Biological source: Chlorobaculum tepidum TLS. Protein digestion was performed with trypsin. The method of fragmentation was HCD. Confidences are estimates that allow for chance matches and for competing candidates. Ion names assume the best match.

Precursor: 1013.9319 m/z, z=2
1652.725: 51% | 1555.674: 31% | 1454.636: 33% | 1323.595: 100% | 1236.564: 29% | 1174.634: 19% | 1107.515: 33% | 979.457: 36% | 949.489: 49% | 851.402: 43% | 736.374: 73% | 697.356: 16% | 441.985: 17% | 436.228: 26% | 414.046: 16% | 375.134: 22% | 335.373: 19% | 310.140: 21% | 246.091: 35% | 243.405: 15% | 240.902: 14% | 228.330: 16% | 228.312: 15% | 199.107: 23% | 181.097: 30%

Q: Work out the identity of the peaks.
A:
mz,ion
436.228,y3 +NFR
736.374,y6 +NSV
851.402,y7 +D
979.457,y8 +Q
1107.515,y9 +Q
1236.564,y10 +E
1323.595,y11 +S
1454.636,y12 +M
1555.674,y13 +T
1652.725,y14 +P
246.091,b2 +MN
375.134,b3 +E
181.097,int PT-18
199.107,int PT

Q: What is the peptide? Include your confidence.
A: MNEPTMSEQQDNSVNFR
Probability correct: 0.99

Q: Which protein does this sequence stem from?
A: ATP-dependent RNA helicase DeaD (deaD-1, Q8KET5), residues 14 to 30.